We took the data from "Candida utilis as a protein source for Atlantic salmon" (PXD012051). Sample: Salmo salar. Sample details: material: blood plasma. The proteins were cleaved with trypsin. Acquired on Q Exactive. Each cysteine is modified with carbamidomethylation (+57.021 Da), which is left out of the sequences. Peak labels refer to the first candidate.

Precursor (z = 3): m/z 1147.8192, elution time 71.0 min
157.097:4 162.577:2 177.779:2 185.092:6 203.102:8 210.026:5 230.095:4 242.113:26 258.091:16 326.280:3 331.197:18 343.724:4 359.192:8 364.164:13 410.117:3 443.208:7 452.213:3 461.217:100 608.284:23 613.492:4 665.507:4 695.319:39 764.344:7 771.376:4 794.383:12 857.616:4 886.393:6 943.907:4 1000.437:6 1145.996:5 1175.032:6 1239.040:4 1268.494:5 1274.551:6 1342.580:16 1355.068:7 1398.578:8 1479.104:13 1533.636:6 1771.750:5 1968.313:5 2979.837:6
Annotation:
mz,ion
364.164,y3 +CGK
461.217,y4 +P
608.284,y5 +F
695.319,y6 +S
794.383,y7 +V
1342.580,y12
764.344,y14^2 +GK
1771.750,y16 +ED
886.393,y16^2
943.907,y17^2 +D
1000.437,y18^2 +L
1145.996,y20^2 +YQ
1239.040,y22^2 +EG
1274.551,y23^2 +A
203.102,b2 +TT
359.192,b4 +GV
443.208,y4-H2O
1533.636,y27-NH3^2
185.092,b2-H2O
242.113,b3-H2O
331.197,a4
157.097,int. GV
230.095,int. PC-CO
258.091,int. PC
Best hit: TTGVQCSCAEGYQLDEDGKTCSEAVSFPCGK
Posterior probability: 0.99
PTMs: only the fixed ones
Theoretical neutral mass: 3440.4265 Da
Error: +2.7 ppm
Cleavages seen: 15 of 30
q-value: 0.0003
Protein: Coagulation factor IX-like (LOC106612366, A0A1S3SX40)
Organism: Salmo salar
Residues the ladder does not order: G3-V4, Q5-C8, E10-G11, Y12-Q13, E16-D17, G18-K19, T20-A24, C29-K31